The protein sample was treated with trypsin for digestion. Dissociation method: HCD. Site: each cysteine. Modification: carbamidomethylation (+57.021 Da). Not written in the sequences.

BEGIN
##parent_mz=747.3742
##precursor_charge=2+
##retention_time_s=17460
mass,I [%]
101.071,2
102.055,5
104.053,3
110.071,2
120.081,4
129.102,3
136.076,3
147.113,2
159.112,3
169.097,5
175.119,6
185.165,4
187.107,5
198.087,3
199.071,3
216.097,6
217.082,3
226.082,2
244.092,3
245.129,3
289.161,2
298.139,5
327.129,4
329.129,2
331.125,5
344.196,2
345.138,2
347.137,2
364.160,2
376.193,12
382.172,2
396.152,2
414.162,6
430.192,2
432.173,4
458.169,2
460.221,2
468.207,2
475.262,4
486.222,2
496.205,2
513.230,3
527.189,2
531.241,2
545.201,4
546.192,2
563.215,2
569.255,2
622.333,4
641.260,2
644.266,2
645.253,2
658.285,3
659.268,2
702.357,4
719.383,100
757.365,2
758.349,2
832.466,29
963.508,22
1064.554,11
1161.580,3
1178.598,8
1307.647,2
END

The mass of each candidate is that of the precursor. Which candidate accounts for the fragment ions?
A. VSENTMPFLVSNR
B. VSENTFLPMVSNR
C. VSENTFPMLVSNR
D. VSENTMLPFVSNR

Answer: D

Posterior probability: 0.99
Fragment assignments:
175.12: y1
289.16: y2
376.19: y3
475.26: y4
622.33: y5
719.38: y6
832.47: y7
963.51: y8
1064.55: y9
1178.60: y10
1307.65: y11
187.11: b2
430.19: b4
531.24: b5
702.36: y6-NH3
1161.58: y10-NH3
169.10: b2-H2O
298.14: b3-H2O
513.23: b5-H2O
644.27: b6-H2O
645.25: b6-NH3
159.11: a2
198.09: int(NT-H2O)
199.07: int(SE-H2O)
216.10: int(NT)
217.08: int(SE)
226.08: int(EN-H2O)
244.09: int(EN)
245.13: int(ML)
327.13: int(ENT-H2O)
329.13: int(NTM-H2O)
331.13: int(SEN)
344.20: int(PFV)
345.14: int(ENT)
347.14: int(NTM)
432.17: int(SENT)
460.22: int(NTML)
102.06: imm E
104.05: imm M
120.08: imm F